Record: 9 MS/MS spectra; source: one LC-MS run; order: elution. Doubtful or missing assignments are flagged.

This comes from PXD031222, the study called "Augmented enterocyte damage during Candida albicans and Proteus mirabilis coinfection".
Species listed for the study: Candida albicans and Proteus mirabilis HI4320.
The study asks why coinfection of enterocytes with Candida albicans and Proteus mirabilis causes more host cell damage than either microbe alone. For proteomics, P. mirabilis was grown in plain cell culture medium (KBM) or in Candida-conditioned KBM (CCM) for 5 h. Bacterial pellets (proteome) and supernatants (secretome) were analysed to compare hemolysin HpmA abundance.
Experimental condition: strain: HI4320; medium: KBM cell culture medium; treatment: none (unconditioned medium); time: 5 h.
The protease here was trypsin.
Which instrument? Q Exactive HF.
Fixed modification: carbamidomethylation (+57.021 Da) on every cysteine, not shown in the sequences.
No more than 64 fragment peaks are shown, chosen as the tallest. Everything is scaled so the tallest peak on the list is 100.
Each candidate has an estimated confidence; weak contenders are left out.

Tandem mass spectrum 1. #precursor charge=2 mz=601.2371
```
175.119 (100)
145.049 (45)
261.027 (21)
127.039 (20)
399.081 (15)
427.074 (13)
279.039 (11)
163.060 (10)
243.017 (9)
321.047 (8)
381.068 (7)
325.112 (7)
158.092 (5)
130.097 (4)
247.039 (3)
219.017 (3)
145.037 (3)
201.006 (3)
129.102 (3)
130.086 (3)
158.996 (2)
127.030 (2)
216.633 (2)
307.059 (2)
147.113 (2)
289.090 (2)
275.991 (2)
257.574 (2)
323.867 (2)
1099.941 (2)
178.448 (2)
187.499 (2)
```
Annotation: nothing assigned
Sequence: unassigned

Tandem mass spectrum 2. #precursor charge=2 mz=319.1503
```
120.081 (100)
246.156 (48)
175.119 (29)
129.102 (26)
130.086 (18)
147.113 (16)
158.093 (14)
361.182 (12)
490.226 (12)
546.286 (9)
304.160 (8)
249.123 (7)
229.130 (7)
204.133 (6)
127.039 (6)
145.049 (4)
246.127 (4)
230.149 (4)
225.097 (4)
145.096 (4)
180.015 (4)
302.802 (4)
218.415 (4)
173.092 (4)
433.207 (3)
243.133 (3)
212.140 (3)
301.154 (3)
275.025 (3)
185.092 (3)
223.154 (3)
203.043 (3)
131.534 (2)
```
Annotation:
- 120.081: imm(F)
- 129.102: y1-H2O
- 130.086: y1-NH3
- 147.113: y1
- 490.226: y6
- 204.133: y2
- 433.207: y5
- 301.154: y3-H2O
Sequence: FGGGDGK [0.80]

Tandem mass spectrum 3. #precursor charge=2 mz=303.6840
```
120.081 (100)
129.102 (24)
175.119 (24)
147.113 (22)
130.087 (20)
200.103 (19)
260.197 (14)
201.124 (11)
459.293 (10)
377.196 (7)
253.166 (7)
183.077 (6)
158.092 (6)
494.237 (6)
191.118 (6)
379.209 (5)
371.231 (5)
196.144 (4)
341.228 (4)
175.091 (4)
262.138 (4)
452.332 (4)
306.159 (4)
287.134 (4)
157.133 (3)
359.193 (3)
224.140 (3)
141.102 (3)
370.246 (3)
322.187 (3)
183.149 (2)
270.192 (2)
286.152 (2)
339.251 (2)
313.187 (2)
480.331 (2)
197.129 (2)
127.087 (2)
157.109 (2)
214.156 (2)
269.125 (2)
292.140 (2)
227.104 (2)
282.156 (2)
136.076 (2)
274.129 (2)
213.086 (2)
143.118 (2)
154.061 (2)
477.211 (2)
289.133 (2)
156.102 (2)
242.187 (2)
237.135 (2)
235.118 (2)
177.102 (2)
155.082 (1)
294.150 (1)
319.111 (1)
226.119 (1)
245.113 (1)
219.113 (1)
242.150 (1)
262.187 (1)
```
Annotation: nothing assigned
Sequence: none found

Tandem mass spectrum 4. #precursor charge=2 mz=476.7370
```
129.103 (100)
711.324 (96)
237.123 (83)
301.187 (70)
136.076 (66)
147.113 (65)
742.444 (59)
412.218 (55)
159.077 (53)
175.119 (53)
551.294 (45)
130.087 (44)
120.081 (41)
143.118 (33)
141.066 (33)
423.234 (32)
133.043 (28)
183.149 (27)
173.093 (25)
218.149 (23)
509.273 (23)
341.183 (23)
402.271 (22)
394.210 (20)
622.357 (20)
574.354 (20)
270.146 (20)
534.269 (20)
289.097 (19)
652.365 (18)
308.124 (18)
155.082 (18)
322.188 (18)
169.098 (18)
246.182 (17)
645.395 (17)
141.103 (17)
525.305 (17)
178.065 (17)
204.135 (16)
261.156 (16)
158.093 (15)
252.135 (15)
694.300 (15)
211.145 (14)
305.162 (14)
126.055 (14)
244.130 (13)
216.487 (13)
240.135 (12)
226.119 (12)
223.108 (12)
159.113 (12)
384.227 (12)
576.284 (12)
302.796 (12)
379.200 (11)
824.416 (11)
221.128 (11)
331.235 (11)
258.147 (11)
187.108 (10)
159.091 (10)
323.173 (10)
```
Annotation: nothing assigned
Sequence: no reliable match
A peptide near this m/z would explain some peaks: IPPATAAIAK (2+, m/z 476.79): y1 147.113, b2 211.145, y2 218.149, y3 331.235, y4 402.271, y6 574.354, b7 622.357, y7 645.395, y8 742.444

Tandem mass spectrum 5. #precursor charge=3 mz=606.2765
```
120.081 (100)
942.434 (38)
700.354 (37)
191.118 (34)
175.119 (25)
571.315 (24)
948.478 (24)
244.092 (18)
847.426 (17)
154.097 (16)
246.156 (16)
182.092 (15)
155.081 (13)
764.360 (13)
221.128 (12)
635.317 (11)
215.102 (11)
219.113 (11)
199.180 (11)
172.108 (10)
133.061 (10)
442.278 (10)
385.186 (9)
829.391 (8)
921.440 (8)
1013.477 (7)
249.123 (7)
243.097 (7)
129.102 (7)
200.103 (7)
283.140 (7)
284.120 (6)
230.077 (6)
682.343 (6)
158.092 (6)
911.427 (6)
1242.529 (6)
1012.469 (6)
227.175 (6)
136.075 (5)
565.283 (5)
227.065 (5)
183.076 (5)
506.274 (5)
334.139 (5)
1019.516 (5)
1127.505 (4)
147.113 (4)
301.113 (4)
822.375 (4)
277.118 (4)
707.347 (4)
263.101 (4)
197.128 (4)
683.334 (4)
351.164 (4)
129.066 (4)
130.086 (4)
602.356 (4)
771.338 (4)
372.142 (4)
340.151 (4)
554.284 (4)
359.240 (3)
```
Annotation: nothing assigned
Sequence: unidentified
A peptide near this m/z would explain some peaks: QATFEEM[Oxidation]IAR (2+, m/z 606.29): y1 175.119, b2 200.103, y2 246.156, y3 359.240, y4 506.274, y5 635.317, y6 764.360, y7 911.427

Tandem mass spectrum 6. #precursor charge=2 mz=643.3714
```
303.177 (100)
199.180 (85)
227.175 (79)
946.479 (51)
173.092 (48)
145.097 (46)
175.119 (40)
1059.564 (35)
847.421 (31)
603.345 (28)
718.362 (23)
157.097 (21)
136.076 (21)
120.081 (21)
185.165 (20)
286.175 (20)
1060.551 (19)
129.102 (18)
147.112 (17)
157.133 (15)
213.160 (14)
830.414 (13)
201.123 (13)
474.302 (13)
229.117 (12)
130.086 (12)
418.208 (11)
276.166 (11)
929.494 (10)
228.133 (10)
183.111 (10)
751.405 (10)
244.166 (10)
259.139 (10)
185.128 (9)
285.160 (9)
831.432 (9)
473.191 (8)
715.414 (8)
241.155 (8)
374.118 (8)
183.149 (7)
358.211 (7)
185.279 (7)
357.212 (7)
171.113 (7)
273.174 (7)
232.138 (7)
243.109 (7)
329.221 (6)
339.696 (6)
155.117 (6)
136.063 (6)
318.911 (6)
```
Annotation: nothing assigned
Sequence: not identified

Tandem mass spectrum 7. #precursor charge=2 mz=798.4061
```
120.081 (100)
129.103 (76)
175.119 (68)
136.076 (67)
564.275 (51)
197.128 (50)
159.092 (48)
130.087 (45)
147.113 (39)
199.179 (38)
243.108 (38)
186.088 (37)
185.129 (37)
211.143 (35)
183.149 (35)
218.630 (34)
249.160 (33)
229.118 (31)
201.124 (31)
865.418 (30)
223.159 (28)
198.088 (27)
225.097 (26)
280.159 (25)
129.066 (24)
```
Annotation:
- 175.119: y1
- 136.076: imm(Y)
- 564.275: y4
- 243.108: b3
- 186.088: b2
- 225.097: b3-H2O
Sequence: ANGLYLVSVDYPER [0.70]

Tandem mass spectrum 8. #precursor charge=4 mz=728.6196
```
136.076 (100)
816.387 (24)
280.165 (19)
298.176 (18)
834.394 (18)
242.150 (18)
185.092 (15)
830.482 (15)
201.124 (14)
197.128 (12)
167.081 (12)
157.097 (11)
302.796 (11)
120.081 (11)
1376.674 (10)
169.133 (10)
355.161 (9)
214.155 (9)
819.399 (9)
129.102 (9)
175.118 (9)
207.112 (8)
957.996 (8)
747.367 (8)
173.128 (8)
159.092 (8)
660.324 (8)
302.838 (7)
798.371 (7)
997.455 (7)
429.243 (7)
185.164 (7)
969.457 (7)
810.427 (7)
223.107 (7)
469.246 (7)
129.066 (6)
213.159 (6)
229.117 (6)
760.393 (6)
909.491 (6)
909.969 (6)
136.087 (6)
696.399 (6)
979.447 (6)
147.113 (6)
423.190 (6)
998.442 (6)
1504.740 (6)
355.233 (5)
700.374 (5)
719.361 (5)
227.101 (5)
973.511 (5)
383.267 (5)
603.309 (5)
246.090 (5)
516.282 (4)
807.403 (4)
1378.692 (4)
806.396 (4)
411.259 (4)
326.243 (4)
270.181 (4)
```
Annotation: nothing assigned
Sequence: no peptide assigned

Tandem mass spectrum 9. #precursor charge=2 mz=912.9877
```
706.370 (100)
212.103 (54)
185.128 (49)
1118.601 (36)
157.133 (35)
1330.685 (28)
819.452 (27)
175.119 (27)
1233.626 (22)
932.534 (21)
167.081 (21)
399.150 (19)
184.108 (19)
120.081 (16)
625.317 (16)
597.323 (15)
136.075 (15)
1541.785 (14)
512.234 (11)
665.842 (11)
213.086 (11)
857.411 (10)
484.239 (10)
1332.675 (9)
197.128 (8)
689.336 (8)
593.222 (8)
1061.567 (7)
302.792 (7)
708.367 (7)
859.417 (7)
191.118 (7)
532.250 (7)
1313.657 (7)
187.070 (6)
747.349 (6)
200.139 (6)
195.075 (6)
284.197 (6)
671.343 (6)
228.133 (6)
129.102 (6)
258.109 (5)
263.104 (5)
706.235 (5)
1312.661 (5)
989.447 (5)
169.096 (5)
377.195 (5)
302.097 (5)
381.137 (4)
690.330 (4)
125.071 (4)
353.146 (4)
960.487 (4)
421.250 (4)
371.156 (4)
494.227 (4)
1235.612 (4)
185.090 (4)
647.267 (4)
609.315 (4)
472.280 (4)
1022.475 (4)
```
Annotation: nothing assigned
Sequence: not identified